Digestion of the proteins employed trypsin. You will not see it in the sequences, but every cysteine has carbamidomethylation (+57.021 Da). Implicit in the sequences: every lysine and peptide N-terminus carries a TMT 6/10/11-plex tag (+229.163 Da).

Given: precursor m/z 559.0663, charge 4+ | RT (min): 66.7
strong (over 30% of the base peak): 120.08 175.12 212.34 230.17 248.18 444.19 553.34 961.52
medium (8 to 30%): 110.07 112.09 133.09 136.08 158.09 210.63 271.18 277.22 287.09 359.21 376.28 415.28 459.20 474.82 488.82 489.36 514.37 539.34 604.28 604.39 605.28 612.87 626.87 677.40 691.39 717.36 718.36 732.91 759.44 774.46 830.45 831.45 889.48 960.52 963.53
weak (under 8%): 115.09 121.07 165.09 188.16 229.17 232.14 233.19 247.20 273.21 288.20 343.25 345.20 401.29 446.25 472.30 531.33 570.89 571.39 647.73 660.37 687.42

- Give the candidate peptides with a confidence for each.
  EIKFEFETM(ox)DKL
Confidence: 99%

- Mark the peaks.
  120.08  imm F
230.17  cleaved tag
359.21  b(1)
415.28  b(3)^2+
472.30  b(2)
488.82  b(4)^2+
489.36  y(2)
553.34  b(5)^2+
604.39  y(3)
626.87  b(6)^2+
687.42  y(4)-CH4SO
691.39  b(7)^2+
732.91  b(8)-H2O^2+
Probable co-eluting peptide: DMEIILR/2 at m/z 559.83, with y(1) 175.12, y(2) 288.20, y(3) 401.29, y(4) 514.37, b(3) 605.28, b(4) 718.36, y(6) 774.46, b(5) 831.45